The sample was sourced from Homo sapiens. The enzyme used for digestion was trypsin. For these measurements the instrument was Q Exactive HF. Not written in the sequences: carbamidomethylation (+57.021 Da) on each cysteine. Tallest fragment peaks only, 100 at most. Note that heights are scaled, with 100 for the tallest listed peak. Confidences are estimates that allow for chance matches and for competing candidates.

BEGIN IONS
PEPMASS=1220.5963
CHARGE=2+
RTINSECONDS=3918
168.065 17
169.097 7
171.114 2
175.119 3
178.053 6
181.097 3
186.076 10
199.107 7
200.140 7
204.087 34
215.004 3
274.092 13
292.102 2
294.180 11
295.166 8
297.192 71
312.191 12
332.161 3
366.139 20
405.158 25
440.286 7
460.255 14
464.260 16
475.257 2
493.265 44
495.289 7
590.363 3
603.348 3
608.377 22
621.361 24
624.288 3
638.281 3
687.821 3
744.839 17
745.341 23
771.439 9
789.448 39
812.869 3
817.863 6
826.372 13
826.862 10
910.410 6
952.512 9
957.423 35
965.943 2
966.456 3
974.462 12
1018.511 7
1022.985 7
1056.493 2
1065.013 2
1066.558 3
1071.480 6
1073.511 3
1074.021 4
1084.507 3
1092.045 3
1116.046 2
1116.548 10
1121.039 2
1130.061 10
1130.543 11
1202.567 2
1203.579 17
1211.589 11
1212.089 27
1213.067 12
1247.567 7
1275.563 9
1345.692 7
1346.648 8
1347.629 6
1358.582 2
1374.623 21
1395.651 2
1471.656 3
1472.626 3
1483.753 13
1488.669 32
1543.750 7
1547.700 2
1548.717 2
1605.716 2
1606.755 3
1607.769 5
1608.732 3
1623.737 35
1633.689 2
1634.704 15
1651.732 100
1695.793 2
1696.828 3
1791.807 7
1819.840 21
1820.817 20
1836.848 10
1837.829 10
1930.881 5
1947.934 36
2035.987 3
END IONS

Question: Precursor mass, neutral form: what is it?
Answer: With 1.00728 as the proton mass, (m/z − 1.00728) × 2 = 2439.178 Da.

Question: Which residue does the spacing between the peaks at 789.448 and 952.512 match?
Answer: The separation is 163.064, consistent with tyrosine (Y) at residue mass 163.063.

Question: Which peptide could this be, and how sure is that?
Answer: CPFPSRPDNGFVNYPAKPTLY
Match confidence: 0.99

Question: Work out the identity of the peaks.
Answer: internal-PA 169.097; internal-PT-CO 171.114; internal-PT-H2O 181.097; internal-PT 199.107; internal-AK 200.140; internal-PTL-H2O 294.180; y2 295.166; internal-PAK 297.192; internal-PTL 312.191; internal-FPS 332.161; b3 405.158; internal-KPTL 440.286; internal-YPAK 460.255; y4-H2O 475.257; y4 493.265; internal-PAKPT 495.289; y5-H2O 603.348; internal-PAKPTL 608.377; y5 621.361; b11²⁺ 638.281; b12²⁺ 687.821; b13²⁺ 744.839; b6 745.341; y7-H2O 771.439; y7 789.448; b14-NH3²⁺ 817.863; b14²⁺ 826.372; b16²⁺ 910.410; y8 952.512; b8 957.423; b17-NH3²⁺ 965.943; b17²⁺ 974.462; y18²⁺ 1018.511; b18²⁺ 1022.985; b19-NH3²⁺ 1065.013; y9 1066.558; b9 1071.480; b19²⁺ 1073.511; b19²⁺ M+1 1074.021; y19²⁺ 1092.045; b20-H2O²⁺ 1121.039; b20²⁺ 1130.061; prec-H2O²⁺ 1211.589; prec-NH3²⁺ 1212.089; a11 1247.567; b11 1275.563; b12 1374.623; b13-NH3 1471.656; y13 1483.753; b13 1488.669; a14 1623.737; b14-NH3 1634.704; b14 1651.732; b16 1819.840; b17-NH3 1930.881; b17 1947.934

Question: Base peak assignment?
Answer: The peak at m/z 1651.732 is the ion b14, which here means the first 14 residues (CPFPSRPDNGFVNY), charge 1+.